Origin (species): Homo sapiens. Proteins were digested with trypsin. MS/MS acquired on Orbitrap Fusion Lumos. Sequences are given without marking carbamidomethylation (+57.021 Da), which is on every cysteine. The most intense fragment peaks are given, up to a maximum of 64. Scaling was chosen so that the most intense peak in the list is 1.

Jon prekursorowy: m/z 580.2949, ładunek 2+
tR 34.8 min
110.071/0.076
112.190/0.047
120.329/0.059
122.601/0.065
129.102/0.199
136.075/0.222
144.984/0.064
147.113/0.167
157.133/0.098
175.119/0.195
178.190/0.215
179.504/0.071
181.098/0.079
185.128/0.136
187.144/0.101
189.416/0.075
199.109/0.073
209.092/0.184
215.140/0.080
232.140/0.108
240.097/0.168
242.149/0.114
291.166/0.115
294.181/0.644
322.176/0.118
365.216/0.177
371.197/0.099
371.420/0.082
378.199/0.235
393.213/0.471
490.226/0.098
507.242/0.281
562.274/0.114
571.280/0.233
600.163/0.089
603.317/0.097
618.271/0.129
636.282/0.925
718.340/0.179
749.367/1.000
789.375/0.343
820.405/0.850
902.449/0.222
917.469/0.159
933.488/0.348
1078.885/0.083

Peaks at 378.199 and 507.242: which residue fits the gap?
The gap is 129.043, which matches glutamate (E), residue mass 129.043.

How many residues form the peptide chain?
11 amino acid residues.

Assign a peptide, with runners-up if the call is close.
EPLALEESGSK
Assignment confidence: secure
Lower-ranked matches: none found

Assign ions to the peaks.
y1 (147.11) | y3 (291.17) | y4 (378.20) | y5 (507.24) | y6 (636.28) | y7 (749.37) | y8 (820.41) | y9 (933.49) | y1-H2O (129.10) | y6-H2O (618.27) | b2-H2O (209.09) | b3-H2O (322.18) | b4-H2O (393.21) | a2 (199.11) | internal-LA-CO (157.13) | internal-LA (185.13)

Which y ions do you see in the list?
y1, y3, y4, y5, y6, y7, y8 and y9.